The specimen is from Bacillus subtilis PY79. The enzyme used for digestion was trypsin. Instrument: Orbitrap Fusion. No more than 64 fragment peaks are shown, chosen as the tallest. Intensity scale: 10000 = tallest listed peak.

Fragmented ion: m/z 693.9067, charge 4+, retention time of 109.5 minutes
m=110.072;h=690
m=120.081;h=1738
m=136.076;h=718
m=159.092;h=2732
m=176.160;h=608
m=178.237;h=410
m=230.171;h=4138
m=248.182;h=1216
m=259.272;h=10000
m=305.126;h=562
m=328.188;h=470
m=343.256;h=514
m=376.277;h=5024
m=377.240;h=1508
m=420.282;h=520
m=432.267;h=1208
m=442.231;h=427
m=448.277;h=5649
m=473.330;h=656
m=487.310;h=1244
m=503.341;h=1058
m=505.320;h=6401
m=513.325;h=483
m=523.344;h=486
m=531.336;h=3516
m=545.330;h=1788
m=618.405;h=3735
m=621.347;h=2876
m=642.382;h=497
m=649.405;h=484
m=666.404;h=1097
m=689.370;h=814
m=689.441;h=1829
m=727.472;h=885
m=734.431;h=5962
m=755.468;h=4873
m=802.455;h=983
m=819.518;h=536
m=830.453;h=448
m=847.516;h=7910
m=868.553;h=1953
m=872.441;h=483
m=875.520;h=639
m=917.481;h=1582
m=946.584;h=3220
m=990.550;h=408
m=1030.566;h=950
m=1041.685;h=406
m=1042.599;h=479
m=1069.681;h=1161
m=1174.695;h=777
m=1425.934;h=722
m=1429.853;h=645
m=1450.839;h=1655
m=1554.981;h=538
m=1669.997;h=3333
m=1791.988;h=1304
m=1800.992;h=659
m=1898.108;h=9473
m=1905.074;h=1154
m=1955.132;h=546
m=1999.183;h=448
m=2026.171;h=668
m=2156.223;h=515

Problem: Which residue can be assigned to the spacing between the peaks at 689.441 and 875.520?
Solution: With a residue mass of 186.079, tryptophan (W) matches the gap of 186.079.

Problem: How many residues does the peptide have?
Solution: The peptide is 18 residues long.

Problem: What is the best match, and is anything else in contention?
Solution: [+229.1629]-FAPPLIISK[+229.1629]EDLDWAIEK[+229.1629]
ID confidence: 99%

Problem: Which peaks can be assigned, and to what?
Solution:
b13 1898.108
y2 505.320
b2 448.277
y1 376.277
b5 755.468
whole tag 230.171
y3 618.405
b11 1669.997
Imm-W 159.092
b6 868.553
y4 689.441
b3 545.330
Imm-F 120.081
b1 377.240
y11 1791.988
y2-18 487.310
y12 1905.074
a5 727.472
internal-SK[+229.1629]ED 689.370
b9 1425.934
y5 875.520
b10 1554.981
a2 420.282
b4 642.382
b14^2 1042.599
y6 990.550